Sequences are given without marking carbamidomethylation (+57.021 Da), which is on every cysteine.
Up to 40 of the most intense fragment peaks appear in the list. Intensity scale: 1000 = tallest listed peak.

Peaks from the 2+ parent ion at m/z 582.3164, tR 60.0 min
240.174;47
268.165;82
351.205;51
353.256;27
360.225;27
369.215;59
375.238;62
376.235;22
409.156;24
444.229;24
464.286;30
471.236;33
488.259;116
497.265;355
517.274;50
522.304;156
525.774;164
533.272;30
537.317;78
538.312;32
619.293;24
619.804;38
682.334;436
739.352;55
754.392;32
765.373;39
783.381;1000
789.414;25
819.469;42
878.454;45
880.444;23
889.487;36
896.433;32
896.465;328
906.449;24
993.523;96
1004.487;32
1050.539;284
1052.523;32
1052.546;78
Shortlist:
* IGPLTCFISR	confident, 99%
Modified residues: only the fixed ones
Molecular formula: C52H86N14O14S
Precursor mass error: +1.2 ppm
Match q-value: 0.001
Neutral mass: 1162.618 Da
Stretches of unproven order: I8-R10
Identified fragments: a(3) = 240.174, b(3) = 268.165, int(GPLT) = 369.215, y(3) = 375.238, int(TCF) = 409.156, b(5)-H2O = 464.286, y(8)-H2O 2+ = 488.259, y(8) 2+ = 497.265, y(4) = 522.304, y(9) 2+ = 525.774, int(PLTCF) = 619.293, y(5) = 682.334, y(6)-H2O = 765.373, y(6) = 783.381, y(7)-H2O = 878.454, y(7) = 896.465, y(8) = 993.523, y(9) = 1050.539

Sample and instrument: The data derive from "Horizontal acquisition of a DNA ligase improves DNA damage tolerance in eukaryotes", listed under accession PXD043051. The biological source of the sample is Adineta vaga. Conditions of this sample: material: whole animal soluble protein extract. Proteins were cut into peptides with trypsin. MS instrument: timsTOF Pro.